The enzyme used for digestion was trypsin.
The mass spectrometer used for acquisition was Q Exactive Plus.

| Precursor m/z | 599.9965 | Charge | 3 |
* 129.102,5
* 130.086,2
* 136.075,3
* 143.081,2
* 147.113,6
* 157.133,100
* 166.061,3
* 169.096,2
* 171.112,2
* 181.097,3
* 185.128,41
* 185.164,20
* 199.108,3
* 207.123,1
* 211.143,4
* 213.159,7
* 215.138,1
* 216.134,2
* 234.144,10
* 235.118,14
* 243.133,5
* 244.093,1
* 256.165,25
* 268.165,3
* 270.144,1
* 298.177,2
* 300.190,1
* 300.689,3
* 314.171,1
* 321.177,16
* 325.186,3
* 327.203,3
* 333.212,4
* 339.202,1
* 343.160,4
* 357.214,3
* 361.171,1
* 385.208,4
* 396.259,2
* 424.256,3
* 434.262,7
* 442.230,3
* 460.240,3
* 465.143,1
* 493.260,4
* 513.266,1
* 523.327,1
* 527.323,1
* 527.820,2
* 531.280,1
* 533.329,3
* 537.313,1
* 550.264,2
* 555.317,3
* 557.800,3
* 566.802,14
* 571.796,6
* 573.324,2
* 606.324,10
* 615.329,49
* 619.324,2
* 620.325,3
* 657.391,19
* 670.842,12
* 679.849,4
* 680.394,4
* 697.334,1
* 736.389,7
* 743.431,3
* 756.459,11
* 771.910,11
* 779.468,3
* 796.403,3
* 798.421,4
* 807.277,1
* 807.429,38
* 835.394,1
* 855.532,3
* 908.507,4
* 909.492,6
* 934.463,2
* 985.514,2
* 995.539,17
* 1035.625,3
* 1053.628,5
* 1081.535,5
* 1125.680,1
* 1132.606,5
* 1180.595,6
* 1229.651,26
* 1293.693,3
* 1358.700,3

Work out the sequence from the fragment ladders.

The precursor m/z of 599.9965 at charge 3+ translates to a neutral mass of 1796.968 Da.

y series, C-terminal residue first, counted from water plus a proton (19.018):
y1 147.113: +128.095 = K
y2 234.144: +87.031 = S
y3 321.177: +87.033 = S
y4 434.262: +113.085 = L/I
y5 533.329: +99.067 = V
y6 680.394: +147.065 = F
y7 779.468: +99.074 = V
y8 908.507: +129.039 = E
y9 995.539: +87.032 = S
y10 1132.606: +137.067 = H
y11 1229.651: +97.045 = P
y12 1358.700: +129.049 = E
Going from the last y ion to the whole peptide (MH+): 439.27 = residues left unassigned

Take a proton (1.007) as the start and read the b series from the N-terminus:
b2 185.128: +184.121 = a gap, perhaps A + L/I
b3 256.165: +71.037 = A
b4 327.203: +71.038 = A

Joining the ladders at b 327.203 and y 1358.700: 113.08 = L/I

Together the steps give [184.121]AALEPHSEVFVLSSK, with each open stretch written as its mass. Each L may be isoleucine.

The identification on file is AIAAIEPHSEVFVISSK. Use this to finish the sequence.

- AI: calculated 184.121, observed 184.121
Total: 1796.967 Da calculated, 1796.968 Da from the precursor.

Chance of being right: 0.99
Fragment annotation:
m/z 147.11: y1
m/z 234.14: y2
m/z 321.18: y3
m/z 434.26: y4
m/z 533.33: y5
m/z 680.39: y6
m/z 779.47: y7
m/z 908.51: y8
m/z 995.54: y9
m/z 1132.61: y10
m/z 566.80: y10 2+
m/z 1229.65: y11
m/z 615.33: y11 2+
m/z 1358.70: y12
m/z 679.85: y12 2+
m/z 736.39: y13 2+
m/z 771.91: y14 2+
m/z 807.43: y15 2+
m/z 185.13: b2
m/z 256.17: b3
m/z 327.20: b4
m/z 129.10: y1-H2O
m/z 130.09: y1-NH3
m/z 216.13: y2-H2O
m/z 557.80: y10-H2O 2+
m/z 606.32: y11-H2O 2+
m/z 670.84: y12-H2O 2+
m/z 798.42: y15-H2O 2+
m/z 157.13: a2
m/z 143.08: int AA
m/z 185.16: int VI-CO
m/z 207.12: int PH-CO
m/z 213.16: int VI
m/z 215.14: int IE-CO
m/z 235.12: int PH
m/z 243.13: int IE
m/z 300.19: int VIS
m/z 314.17: int AIE
m/z 385.21: int AAIE
m/z 550.26: int PHSEV
m/z 697.33: int PHSEVF